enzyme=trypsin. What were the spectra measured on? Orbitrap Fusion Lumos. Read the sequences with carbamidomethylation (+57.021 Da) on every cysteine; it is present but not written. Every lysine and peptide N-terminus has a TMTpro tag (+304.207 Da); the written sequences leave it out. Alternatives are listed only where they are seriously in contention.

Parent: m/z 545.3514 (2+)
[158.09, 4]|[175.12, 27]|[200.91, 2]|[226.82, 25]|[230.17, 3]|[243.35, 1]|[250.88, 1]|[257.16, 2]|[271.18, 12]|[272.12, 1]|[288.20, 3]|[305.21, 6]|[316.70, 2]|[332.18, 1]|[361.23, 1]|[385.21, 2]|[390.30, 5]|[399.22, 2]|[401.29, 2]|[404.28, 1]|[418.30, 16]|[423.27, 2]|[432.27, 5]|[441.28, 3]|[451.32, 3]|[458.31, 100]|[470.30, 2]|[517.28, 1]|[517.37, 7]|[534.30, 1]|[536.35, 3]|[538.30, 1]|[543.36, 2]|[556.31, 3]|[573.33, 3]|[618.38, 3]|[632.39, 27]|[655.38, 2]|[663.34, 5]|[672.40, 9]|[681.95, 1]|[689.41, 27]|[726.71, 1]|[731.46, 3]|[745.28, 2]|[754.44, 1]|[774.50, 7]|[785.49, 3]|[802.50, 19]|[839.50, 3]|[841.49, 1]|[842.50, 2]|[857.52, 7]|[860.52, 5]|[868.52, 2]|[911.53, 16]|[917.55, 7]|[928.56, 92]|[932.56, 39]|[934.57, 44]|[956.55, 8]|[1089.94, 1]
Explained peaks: 458.31 y4, 175.12 y1, 632.39 b3, 689.41 b4, 802.50 b5, 418.30 b1, 271.18 y2-NH3, 672.40 y6, 774.50 a5, 517.37 b2, 305.21 intact tag, 390.30 a1, 158.09 y1-NH3, 556.31 y5-NH3, 441.28 y4-NH3, 288.20 y2, 573.33 y5, 536.35 precursor-H2O++, 399.22 internal DGLL, 385.21 internal VDGL, 401.29 y3, 655.38 y6-NH3, 272.12 internal VDG
Proposed sequence: IVDGLLR
Match confidence: 99%
Molecular formula: C43[13C]7H89N11[15N]2O13 | Explained intensity: 49% | Cleavages seen: 6 of 6 | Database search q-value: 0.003 | Observed mass: 1088.688 Da